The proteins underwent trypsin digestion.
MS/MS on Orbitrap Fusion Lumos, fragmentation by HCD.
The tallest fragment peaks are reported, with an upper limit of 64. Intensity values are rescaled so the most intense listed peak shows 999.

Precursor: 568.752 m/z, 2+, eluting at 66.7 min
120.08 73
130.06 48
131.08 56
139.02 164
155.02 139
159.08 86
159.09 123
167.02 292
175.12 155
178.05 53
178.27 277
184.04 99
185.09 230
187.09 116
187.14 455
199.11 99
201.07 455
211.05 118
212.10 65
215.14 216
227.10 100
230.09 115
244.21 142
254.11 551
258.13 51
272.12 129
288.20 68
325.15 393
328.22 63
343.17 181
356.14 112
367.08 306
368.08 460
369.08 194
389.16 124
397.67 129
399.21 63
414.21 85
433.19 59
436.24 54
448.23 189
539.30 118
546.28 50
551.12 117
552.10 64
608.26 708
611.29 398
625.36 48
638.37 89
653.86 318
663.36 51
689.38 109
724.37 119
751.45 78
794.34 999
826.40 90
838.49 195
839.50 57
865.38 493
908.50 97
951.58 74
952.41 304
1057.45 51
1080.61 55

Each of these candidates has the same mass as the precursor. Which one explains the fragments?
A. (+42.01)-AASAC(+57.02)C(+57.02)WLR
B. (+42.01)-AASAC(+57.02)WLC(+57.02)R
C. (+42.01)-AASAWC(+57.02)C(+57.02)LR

C, that is, (+42.01)-AASAWC(+57.02)C(+57.02)LR. A count of matched b and y ions gives 9 for A, 9 for B and 11 for C.

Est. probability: 99%
Fragment ions: 131.08: int(AS-CO) | 159.08: int(AS) | 159.09: W immonium | 175.12: y(1) | 185.09: b(2) | 254.11: b(3)-H2O | 258.13: int(AW) | 272.12: b(3) | 288.20: y(2) | 325.15: b(4)-H2O | 389.16: y(5)-NH3 2+ | 397.67: y(5) 2+ | 433.19: y(6) 2+ | 448.23: y(3) | 608.26: y(4) | 794.34: y(5) | 865.38: y(6) | 952.41: y(7)
Probably mixed in: TLIAPEELSLVHNLR, 3+, precursor 568.99. Ions: 215.14: b(2) | 328.22: b(3) | 539.30: y(4) | 625.36: b(6) | 751.45: y(6) | 838.49: y(7) | 1080.61: y(9)